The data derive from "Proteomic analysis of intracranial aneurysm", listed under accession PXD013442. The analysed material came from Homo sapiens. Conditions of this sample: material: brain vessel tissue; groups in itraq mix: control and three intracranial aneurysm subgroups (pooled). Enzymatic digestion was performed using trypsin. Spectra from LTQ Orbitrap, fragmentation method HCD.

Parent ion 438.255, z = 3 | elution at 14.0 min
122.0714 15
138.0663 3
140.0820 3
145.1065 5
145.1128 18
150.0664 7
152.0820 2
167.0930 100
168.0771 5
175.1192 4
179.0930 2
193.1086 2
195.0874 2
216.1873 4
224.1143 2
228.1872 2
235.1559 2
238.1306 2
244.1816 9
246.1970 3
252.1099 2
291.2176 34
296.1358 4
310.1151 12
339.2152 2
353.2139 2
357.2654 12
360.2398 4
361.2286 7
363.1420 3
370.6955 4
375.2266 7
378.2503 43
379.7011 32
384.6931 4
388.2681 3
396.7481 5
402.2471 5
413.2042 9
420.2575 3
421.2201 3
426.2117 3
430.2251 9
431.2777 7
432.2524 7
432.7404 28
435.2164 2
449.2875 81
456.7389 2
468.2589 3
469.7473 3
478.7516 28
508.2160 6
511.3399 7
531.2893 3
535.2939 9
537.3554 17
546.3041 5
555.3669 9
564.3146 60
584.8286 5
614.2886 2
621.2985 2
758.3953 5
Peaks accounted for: b1 at 244.1816; y1 at 291.2176; int(TH(+57.02)) at 296.1358; int(H(+57.02)D) at 310.1151; b2 at 357.2654; y2-H2O at 360.2398; y5-H2O++ at 370.6955; b5++ at 375.2266; y2 at 378.2503; y5++ at 379.7011; y6-H2O++ at 421.2201; y6++ at 430.2251; y3-H2O at 431.2777; prec-H2O+++ at 432.2524; b6++ at 432.7404; y3 at 449.2875; b7++ at 468.2589; y7-H2O++ at 469.7473; y7++ at 478.7516; int(PTH(+57.02)D) at 508.2160; y8++ at 535.2939; b4-H2O at 537.3554; y4-H2O at 546.3041; b4 at 555.3669; y4 at 564.3146; y5 at 758.3953
Leading candidate: (+144.10)-VLPTH(+57.02)DASK(+144.10)
Conf.: 0.90
Modifications: an iTRAQ 4-plex tag on the N-terminus, carbamidomethylation on H5 and an iTRAQ 4-plex tag on K9
Calculated monoisotopic mass: 1311.7390 Da
Share of listed intensity explained: 63%
Cleavages seen: 8 of 8
From protein: Filamin-A (FLNA, P21333)
Position in protein: 1539-1547
Organism: Homo sapiens
Measured neutral mass: 1311.743 Da